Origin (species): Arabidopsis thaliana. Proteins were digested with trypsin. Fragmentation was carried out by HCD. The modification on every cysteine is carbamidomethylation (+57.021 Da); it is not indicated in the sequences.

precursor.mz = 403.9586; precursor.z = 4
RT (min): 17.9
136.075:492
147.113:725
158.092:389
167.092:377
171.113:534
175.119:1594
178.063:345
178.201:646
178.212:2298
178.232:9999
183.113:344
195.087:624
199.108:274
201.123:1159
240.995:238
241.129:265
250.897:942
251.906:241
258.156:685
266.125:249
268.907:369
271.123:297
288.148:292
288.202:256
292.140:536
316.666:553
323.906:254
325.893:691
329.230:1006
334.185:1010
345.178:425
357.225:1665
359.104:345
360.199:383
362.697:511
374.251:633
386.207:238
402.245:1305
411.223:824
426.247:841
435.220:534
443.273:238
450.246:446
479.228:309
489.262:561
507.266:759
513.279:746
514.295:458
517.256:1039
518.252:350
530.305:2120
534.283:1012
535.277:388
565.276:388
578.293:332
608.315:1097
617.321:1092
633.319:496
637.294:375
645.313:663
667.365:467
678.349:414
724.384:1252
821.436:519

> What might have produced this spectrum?
RTVCQFPGHQGAVR [99%]

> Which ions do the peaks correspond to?
158.092  y1-NH3
175.119  y1
241.129  b2-NH3
258.156  b2
292.140  internal PGH
329.230  a3
334.185  y6^2
357.225  b3
362.697  y7^2
402.245  y4
411.223  y8^2
489.262  a4
513.279  y5-NH3
517.256  b4
530.305  y5
617.321  a5
645.313  b5
667.365  y6
724.384  y7
821.436  y8

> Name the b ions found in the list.
b2, b3, b4 and b5.

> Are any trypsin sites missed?
1 missed: after R1.

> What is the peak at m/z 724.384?
The identity of the m/z 724.384 peak is y7: the last 7 residues (GHQGAVR), charge 1+.

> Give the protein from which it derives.
DDB1- and CUL4-associated factor 13 (AT9943_LOCUS16950, A0A7G2F4C7), residues 100 to 113 (shared; other genes: 4).